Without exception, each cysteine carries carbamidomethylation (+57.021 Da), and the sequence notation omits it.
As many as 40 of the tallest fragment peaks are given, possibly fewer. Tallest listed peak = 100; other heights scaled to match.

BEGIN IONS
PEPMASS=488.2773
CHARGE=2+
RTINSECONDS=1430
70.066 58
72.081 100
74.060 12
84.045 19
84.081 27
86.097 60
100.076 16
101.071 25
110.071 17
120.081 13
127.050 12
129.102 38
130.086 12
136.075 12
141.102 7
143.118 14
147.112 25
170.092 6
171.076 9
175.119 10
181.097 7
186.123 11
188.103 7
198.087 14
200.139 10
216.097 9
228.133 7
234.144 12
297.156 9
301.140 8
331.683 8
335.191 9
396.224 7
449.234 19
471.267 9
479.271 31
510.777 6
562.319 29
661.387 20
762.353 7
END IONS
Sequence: QSVVINTSK
Estimated probability: 99%
Modified residues: none
Elemental formula: C41H74N12O15
Calculated monoisotopic mass: 974.5397 Da
Cleavages seen: 7 of 8
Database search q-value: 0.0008
Neutral mass: 974.540 Da
Order not shown by the fragments: Q1-S2
Identified fragments:
  147.112 y1 +K
  234.144 y2 +S
  335.191 y3 +T
  449.234 y4 +N
  562.319 y5 +I
  661.387 y6 +V
  216.097 b2 +QS
  129.102 y1-H2O
  130.086 y1-NH3
  198.087 b2-H2O
  297.156 b3-H2O
  396.224 b4-H2O
  101.071 a1
  188.103 a2
  479.271 p-H2O++
  200.139 IN-CO internal
  228.133 IN internal
  72.081 imm V
  74.060 imm T
  84.045 imm Q-NH3
  84.081 imm K-NH3
  86.097 imm L/I

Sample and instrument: The sample: genotype: wild type; material: liver. Cleavage enzyme: trypsin. Fragmentation = HCD.